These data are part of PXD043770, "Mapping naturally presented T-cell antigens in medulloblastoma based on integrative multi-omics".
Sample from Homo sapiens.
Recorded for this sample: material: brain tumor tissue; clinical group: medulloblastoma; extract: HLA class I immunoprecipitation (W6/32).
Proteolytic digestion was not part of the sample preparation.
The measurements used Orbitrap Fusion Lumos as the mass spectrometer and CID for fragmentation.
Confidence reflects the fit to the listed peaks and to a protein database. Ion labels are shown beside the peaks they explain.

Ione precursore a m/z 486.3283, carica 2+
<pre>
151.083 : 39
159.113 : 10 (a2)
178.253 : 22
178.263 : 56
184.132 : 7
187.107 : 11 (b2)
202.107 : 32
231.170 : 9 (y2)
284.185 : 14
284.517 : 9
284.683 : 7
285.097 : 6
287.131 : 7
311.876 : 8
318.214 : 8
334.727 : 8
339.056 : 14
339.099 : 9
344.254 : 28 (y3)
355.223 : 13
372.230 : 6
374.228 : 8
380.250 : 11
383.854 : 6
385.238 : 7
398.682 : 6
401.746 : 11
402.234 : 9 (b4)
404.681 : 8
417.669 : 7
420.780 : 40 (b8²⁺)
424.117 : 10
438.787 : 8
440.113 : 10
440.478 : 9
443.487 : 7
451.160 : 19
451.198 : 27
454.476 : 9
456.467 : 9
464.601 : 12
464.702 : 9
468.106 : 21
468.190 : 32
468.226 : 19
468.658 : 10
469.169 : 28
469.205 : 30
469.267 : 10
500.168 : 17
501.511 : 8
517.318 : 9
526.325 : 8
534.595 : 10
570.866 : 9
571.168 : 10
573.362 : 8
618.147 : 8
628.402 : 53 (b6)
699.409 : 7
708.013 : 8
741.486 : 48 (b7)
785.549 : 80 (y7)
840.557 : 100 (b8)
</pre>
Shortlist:
1) SVSKLLLVI [99%]
Modifications: none
Molecular formula: C46H86N10O12
Theoretical neutral mass: 970.6427 Da
Intensity explained: 35%
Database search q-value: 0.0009
From protein: Protein Aster-B (GRAMD1B, Q3KR37)
Observed mass: 970.642 Da
Stretches of unproven order: S1-V2, S3-K4